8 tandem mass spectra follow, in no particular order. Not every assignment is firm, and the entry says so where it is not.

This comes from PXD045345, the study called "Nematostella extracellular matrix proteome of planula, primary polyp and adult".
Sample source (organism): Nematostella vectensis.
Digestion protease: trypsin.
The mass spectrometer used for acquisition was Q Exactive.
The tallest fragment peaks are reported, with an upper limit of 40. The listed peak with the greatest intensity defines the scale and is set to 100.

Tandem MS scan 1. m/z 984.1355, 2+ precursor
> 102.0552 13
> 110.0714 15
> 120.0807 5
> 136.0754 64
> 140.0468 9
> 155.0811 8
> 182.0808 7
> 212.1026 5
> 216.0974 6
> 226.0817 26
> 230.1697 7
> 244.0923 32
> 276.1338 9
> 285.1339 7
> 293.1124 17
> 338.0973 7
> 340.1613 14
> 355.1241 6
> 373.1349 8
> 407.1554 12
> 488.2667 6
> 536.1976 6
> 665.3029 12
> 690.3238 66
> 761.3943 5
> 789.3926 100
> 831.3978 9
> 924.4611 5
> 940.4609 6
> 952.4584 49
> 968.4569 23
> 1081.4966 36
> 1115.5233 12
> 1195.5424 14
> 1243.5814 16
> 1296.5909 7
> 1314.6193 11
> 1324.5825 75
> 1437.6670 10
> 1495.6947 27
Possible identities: no peptide assigned

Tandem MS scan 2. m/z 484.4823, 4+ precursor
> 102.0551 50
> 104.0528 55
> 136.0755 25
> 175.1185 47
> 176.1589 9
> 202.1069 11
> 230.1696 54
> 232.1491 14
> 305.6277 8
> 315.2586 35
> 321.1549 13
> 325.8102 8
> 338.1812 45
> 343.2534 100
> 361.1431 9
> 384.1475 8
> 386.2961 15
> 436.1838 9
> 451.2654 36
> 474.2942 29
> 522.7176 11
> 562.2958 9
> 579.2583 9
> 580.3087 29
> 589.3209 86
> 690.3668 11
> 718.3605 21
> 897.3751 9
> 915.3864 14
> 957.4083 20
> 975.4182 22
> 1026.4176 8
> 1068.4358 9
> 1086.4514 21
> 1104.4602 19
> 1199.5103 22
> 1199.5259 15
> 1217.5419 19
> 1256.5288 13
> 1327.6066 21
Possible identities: no peptide assigned

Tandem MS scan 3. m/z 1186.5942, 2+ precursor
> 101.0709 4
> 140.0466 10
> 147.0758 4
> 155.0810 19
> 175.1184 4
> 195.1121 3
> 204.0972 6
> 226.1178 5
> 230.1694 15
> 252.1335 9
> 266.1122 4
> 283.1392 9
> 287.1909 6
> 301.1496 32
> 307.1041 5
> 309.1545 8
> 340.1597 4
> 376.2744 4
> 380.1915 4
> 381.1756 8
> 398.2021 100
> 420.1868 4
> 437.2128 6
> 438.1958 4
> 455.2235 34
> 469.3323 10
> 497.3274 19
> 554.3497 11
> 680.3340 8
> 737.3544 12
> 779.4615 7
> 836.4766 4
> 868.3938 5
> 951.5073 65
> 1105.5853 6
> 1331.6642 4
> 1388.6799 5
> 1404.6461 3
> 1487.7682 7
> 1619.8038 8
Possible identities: unassigned

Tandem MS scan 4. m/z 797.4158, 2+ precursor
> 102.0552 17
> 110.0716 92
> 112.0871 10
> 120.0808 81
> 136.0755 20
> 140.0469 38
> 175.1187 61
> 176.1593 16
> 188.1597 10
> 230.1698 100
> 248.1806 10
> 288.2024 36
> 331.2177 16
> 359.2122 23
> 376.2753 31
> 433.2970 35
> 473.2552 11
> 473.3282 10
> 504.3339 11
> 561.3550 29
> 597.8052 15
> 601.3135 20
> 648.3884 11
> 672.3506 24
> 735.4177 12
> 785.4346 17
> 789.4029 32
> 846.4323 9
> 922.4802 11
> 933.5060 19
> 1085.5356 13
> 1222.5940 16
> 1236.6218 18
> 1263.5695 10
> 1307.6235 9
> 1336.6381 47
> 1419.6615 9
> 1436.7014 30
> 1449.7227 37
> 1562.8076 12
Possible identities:
1. [TMT6plex]-ENQAIFMNELR	probable
Marked peaks:
175.12: y1+
288.20: y2+
922.48: y7+
359.21: b1+
473.26: b2+
601.31: b3+
672.35: b4+
785.43: b5+
331.22: a1+
102.06: imm. E
112.09: imm. R-NH3
120.08: imm. F
230.17: cleaved tag

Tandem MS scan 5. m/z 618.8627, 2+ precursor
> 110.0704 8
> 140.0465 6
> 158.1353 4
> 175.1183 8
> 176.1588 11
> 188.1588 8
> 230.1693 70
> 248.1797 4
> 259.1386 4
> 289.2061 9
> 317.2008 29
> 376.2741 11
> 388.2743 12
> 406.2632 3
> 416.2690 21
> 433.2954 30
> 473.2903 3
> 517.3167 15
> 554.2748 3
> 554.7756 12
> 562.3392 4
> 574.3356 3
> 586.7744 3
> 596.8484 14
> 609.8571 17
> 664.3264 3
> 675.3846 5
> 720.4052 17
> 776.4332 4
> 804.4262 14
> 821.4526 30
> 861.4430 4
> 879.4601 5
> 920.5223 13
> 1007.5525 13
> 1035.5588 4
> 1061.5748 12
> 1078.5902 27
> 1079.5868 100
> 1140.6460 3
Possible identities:
1. [TMT6plex]-SVTTGEGK[TMT6plex]	probable
Marked peaks:
376.27: y1+
433.30: y2+
562.34: y3+
720.41: y5+
821.45: y6+
920.52: y7+
317.20: b1+
416.27: b2+
517.32: b3+
675.38: b5+
804.43: b6+
861.44: b7+
289.21: a1+
388.27: a2+
776.43: a6+
609.86: precursor-H2O++
230.17: cleaved tag

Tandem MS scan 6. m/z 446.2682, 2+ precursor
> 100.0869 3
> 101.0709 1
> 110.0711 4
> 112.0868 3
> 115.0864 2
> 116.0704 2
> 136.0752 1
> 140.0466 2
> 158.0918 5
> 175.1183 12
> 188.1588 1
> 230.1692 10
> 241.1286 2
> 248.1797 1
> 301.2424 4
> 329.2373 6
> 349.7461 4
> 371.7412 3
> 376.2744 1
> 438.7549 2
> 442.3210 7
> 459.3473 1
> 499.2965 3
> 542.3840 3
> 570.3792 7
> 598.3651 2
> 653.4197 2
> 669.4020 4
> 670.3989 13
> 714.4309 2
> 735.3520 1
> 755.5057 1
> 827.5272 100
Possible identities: unidentified

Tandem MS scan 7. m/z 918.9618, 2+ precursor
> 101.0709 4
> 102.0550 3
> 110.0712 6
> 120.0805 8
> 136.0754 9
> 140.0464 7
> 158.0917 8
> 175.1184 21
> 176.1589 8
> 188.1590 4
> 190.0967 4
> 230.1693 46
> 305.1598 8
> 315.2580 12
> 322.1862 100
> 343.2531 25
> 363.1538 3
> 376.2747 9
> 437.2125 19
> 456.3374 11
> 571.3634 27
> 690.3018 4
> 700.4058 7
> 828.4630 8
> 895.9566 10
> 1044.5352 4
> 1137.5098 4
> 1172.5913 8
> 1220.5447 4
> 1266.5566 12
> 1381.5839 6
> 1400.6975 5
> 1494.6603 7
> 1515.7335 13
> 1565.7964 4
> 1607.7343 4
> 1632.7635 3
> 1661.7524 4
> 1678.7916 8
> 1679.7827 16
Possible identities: unassigned

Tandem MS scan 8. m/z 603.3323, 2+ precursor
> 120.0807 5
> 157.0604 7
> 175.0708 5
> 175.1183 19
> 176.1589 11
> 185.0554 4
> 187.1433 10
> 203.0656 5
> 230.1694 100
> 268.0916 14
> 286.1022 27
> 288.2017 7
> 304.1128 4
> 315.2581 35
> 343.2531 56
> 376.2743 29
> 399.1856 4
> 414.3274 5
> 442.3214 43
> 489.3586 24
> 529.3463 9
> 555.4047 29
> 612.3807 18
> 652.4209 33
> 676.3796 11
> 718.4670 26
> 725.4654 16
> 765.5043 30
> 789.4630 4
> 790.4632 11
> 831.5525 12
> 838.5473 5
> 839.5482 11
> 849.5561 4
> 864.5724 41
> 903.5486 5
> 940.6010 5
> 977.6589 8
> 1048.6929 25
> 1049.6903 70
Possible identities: unassigned